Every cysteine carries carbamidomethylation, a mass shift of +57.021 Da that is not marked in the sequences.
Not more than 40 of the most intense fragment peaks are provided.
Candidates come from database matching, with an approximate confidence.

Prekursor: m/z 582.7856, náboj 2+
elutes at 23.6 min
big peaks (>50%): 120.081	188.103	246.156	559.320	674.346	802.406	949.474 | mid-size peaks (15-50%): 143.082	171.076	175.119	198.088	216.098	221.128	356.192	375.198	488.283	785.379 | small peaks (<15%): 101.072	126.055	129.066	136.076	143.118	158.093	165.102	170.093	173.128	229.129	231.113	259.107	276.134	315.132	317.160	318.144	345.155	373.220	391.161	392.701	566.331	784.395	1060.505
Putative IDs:
1. NTFQDALEAR - 0.99
Mods: none; Formula: C49H77N15O18; Monoisotopic mass: 1163.5571 Da; Share of listed intensity explained: 75%; Cleavages seen: 8 of 9; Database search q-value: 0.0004; Protein: Phenylalanine--tRNA ligase alpha subunit (pheS, A0A177N534); Residues: 66-75; Residues whose order the peaks leave open: N1-T2
Peak labels: Q immonium = 101.072, F immonium = 120.081, y1-17 = 158.093, y1 = 175.119, a2 = 188.103, b2-18 = 198.088, b2 = 216.098, y2-17 = 229.129, y2 = 246.156, internal-FQ = 276.134, internal-QDA = 315.132, b3-18 = 345.155, y3 = 375.198, internal-FQD = 391.161, y7-18^2 = 392.701, y4 = 488.283, y5 = 559.320, y6 = 674.346, y7-18 = 784.395, y7-17 = 785.379, y7 = 802.406, y8 = 949.474

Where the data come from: Organism(s): Methylomonas sp. Sample details: strain: DH-1; material: cells; medium: nitrate mineral salts medium with 20% methane. The proteins underwent trypsin digestion. Which instrument and fragmentation? Q Exactive Plus and HCD.